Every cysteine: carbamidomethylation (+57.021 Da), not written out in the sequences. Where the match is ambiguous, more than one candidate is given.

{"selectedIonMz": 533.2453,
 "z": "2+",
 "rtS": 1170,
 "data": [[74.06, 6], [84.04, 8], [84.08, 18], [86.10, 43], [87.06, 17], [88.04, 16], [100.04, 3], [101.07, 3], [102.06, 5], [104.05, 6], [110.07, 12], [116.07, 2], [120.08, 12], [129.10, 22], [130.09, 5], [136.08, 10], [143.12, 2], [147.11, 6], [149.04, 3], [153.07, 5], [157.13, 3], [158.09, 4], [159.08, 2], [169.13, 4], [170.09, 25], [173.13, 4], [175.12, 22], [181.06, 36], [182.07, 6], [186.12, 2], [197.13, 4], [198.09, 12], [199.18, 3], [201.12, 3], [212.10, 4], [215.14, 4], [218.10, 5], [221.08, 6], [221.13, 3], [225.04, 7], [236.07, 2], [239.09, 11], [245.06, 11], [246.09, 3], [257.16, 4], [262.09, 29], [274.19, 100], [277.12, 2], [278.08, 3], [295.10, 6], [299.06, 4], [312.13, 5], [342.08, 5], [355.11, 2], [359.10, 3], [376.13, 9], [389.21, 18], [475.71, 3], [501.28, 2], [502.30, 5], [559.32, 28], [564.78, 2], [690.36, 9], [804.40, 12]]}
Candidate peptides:
  NM(+15.99)NMGIDVR 0.99
Mods: oxidation on M2; Precursor error: +1.6 ppm; Backbone bonds with an ion: 7 of 8; From protein: Outer membrane protein (VSAL_I1132, B6EJ86); Species: Aliivibrio salmonicida; Observed mass: 1064.476 Da; Order taken from the database: N1-M2
Fragment ions:
y2: 274.19
imm. L/I: 86.10
b2: 262.09
y5: 559.32
y1: 175.12
y3: 389.21
a1: 87.06
imm. D: 88.04
b2-CH4SO: 198.09
y7: 804.40
b2-NH3: 245.06
y6: 690.36
b3: 376.13
imm. M: 104.05
y4: 502.30
b3-CH4SO: 312.13
internal NM-CO: 218.10
y2-NH3: 257.16
y1-NH3: 158.09
b3-NH3: 359.10
internal NM: 246.09

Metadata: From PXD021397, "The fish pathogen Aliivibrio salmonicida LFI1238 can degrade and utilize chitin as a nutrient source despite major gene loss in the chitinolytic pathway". The sample derives from Aliivibrio salmonicida LFI1238. Experimental condition: strain: LFI1238; medium: minimal medium with 1% beta-chitin as sole carbon source; time: mid-exponential phase. Cleaved with trypsin. Fragmentation by HCD; spectra measured on Q Exactive.